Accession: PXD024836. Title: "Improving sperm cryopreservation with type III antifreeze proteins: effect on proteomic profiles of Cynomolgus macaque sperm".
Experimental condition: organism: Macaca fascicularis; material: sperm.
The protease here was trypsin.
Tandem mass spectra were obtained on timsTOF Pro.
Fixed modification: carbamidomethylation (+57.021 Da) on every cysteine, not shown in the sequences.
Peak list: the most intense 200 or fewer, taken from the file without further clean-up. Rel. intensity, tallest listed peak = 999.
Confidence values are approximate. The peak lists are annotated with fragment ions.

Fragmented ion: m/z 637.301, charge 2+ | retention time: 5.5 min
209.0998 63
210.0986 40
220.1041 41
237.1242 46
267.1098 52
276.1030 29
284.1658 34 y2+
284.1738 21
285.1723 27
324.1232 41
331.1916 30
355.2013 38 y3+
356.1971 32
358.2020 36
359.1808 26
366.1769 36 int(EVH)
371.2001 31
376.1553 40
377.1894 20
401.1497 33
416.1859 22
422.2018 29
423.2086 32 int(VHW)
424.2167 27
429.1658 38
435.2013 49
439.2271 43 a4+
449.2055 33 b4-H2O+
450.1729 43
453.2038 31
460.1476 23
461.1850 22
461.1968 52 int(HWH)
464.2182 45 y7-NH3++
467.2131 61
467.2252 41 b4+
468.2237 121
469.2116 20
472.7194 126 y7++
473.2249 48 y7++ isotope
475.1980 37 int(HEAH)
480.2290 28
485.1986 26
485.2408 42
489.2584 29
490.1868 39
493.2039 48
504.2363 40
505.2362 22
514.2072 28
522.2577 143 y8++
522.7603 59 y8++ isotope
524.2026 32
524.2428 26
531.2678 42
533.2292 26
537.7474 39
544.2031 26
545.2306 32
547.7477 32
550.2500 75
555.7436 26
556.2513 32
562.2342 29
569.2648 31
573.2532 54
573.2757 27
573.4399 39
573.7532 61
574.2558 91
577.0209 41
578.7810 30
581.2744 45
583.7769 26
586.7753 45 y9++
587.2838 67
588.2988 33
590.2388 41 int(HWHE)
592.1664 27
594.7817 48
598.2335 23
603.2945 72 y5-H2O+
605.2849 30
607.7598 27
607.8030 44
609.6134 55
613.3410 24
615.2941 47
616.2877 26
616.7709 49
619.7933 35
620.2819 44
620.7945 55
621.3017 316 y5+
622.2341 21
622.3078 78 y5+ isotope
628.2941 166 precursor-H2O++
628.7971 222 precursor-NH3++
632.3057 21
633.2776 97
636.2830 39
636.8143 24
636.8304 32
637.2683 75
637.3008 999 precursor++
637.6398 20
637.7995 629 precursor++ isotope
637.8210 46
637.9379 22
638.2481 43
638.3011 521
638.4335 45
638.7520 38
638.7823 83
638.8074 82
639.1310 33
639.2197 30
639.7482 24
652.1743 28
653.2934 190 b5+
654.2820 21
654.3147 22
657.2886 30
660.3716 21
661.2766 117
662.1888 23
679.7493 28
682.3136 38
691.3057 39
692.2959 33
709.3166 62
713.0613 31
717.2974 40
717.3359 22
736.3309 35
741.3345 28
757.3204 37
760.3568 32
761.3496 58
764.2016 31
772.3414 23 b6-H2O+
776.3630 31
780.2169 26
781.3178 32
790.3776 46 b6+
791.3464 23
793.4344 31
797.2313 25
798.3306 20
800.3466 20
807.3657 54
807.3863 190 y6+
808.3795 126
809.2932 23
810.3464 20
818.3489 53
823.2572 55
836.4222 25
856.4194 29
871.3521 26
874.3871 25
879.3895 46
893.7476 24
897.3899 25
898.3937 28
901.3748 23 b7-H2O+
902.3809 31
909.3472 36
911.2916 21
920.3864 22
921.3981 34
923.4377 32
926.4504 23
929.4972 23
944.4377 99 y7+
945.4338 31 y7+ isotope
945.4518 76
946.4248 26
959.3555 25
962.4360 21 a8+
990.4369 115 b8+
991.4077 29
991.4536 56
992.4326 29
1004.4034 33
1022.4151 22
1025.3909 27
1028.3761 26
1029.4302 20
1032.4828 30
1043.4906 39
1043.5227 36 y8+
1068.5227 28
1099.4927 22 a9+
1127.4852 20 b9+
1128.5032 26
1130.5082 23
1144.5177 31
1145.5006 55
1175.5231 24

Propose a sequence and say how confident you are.
TEVHWHEAHK (confident)